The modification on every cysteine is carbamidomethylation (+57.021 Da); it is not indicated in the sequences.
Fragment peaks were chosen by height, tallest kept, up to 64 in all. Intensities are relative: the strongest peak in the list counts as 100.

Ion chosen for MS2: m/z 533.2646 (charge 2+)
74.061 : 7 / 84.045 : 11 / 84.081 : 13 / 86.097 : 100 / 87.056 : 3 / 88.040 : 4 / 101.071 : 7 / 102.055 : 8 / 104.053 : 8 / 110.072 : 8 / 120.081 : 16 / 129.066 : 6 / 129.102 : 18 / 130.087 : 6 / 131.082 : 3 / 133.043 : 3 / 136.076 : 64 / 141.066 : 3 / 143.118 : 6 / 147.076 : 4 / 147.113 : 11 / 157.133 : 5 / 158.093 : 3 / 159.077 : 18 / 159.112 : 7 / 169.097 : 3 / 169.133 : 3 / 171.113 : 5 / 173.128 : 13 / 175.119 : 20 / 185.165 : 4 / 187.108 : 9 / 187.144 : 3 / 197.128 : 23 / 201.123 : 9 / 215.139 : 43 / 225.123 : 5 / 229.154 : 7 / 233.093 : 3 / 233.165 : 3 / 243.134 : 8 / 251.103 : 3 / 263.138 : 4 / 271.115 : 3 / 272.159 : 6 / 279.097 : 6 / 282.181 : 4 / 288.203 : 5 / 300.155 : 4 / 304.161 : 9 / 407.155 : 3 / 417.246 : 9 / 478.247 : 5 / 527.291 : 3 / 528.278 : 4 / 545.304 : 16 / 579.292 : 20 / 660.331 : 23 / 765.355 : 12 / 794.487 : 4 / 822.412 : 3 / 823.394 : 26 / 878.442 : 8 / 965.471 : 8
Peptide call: EIYDQIER
Match probability: 0.99
PTMs: none | Precursor mass error: +0.8 ppm | Cleavages seen: 6 of 7 | Source protein: Outer-arm dynein beta (GL50803_0017243A, A0A644F2E5) | Location: 1078-1085 | Protein's organism: Giardia intestinalis
Fragment ions: immonium L/I at 86.097, immonium Y at 136.076, a2+ at 215.139, y6+ at 823.394, y5+ at 660.331, y1+ at 175.119, y4+ at 545.304, immonium E-H2O at 84.045, y2+ at 304.161, y3+ at 417.246, b2+ at 243.134, a1+ at 102.055, immonium Q at 101.071, YD internal at 279.097, b2-H2O+ at 225.123, y4-NH3+ at 528.278, immonium D at 88.040, y1-NH3+ at 158.093, YD-CO internal at 251.103, YDQ internal at 407.155, y4-H2O+ at 527.291

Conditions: Sample from Giardia lamblia ATCC 50803. The sample: material: trophozoite cells; medium: TYI-S-33; strain: WB-C6; genotype: parental, metronidazole sensitive. Proteolytic enzyme: trypsin. The mass spectrometer used was Q Exactive Plus, with HCD as the fragmentation method.